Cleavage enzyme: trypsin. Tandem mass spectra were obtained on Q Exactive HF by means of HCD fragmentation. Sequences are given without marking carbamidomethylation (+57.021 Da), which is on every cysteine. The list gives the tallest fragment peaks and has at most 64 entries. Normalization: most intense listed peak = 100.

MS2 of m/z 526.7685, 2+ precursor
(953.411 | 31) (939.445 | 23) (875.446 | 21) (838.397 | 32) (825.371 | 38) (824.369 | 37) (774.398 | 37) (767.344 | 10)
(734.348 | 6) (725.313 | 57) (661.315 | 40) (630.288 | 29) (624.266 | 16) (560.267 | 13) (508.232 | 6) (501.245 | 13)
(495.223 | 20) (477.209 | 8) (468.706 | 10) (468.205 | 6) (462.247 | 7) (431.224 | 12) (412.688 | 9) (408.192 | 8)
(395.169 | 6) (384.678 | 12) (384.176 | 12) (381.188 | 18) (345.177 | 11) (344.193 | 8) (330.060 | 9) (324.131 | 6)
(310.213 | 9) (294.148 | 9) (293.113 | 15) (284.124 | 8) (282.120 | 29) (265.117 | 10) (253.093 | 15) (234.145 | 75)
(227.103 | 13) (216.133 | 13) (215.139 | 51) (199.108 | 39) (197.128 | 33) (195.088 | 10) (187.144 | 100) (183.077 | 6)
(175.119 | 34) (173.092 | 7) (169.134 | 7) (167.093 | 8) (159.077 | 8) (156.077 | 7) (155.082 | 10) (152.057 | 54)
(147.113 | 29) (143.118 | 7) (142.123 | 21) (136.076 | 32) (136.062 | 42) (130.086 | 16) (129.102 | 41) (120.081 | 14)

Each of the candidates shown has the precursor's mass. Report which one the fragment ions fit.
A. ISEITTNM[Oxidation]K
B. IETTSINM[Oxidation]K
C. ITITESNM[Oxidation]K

ITITESNM[Oxidation]K, labeled C. Matching b and y ions: 4 for A, 4 for B and 9 for C.

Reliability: near certain, 99%
Fragment annotation:
129.10 y1-H2O
130.09 y1-NH3
147.11 y1
187.14 a2
197.13 b2-H2O
215.14 b2
294.15 y2
310.21 b3-H2O
344.19 y3-CH4SO
408.19 y3
431.22 y4-CH4SO
477.21 y4-H2O
495.22 y4
560.27 y5-CH4SO
624.27 y5
661.32 y6-CH4SO
725.31 y6
774.40 y7-CH4SO
838.40 y7
875.45 y8-CH4SO
939.45 y8